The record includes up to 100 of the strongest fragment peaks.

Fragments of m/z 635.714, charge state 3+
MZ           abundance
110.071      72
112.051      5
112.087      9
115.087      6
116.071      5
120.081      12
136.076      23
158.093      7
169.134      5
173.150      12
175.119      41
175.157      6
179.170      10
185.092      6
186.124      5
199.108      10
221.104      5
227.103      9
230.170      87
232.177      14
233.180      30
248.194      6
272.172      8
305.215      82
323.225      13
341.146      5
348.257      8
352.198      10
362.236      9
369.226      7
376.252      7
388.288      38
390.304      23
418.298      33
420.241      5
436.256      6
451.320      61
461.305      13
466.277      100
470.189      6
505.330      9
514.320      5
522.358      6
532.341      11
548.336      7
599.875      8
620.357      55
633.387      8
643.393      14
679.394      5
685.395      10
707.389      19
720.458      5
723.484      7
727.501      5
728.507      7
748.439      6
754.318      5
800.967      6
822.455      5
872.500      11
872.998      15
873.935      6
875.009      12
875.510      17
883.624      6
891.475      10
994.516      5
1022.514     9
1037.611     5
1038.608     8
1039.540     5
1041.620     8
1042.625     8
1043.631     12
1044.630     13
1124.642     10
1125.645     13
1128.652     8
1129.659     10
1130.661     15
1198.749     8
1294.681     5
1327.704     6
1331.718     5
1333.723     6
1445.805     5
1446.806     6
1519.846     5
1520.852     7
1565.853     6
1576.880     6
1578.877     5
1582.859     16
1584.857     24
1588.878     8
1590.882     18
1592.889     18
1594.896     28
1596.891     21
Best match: [+304.2071]-LSDSPSMK[+304.2071]K[+304.2071] 99%
Share of listed intensity explained: 24%
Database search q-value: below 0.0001
Protein match: Polymerase delta-interacting protein 3 (POLDIP3, Q9BY77)
Position in protein: 365-373
Assignments: 451.320 y(1), 883.624 y(2), 1198.749 y(5), 599.875 y(5)++, 643.393 y(6)++, 418.298 b(1), 505.330 b(2), 620.357 b(3), 707.389 b(4), 891.475 b(6), 1022.514 b(7), 390.304 a(1), 679.394 a(4), 994.516 a(7), 305.215 intact tag

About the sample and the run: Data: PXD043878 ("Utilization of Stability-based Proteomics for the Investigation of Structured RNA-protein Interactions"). Source species: Homo sapiens. Sample details: strain: LNCaP; material: nuclear lysate. Peptides were generated by digestion with trypsin. Run on Orbitrap Exploris 480, fragmented with HCD.